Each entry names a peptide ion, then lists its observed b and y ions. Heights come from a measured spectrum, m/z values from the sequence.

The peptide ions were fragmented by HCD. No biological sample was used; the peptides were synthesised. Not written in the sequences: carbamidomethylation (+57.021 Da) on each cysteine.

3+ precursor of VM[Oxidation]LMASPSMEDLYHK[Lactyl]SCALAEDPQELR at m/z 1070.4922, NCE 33
[642.357,100] y5
[247.111,60] b2
[360.195,55] b3
[175.119,20] y1
[288.203,16] y2
[957.464,11] y8
[757.384,10] y6
[1070.548,9] y9
[886.427,8] y7
[1141.585,7] y10

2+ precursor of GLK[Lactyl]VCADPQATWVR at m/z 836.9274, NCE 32
[857.463,100] y7
[371.229,92] b3
[175.119,27] y1
[972.490,15] y8
[1043.527,15] y9
[561.314,9] y4
[274.187,9] y2
[429.235,7] y7++
[171.113,7] b2
[460.267,7] y3
[470.297,2] b4
[1112.541,1] b10

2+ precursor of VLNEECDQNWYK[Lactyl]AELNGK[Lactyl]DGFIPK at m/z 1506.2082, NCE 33
[244.166,100] y2
[561.340,25] y5
[1360.711,18] y12
[676.366,18] y6
[1047.547,16] y9
[1160.631,16] y10
[147.113,16] y1
[456.245,15] b4

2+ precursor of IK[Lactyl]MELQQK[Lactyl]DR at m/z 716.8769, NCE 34
[1119.546,100] y8
[988.506,36] y7
[314.207,34] b2
[175.119,24] y1
[859.463,24] y6
[746.379,18] y5
[618.321,13] y4
[1319.662,9] y9
[490.262,8] y3
[445.248,6] b3
[574.291,6] b4
[290.146,5] y2
[430.235,2] y6++
[660.335,1] y9++
[572.308,1] b8++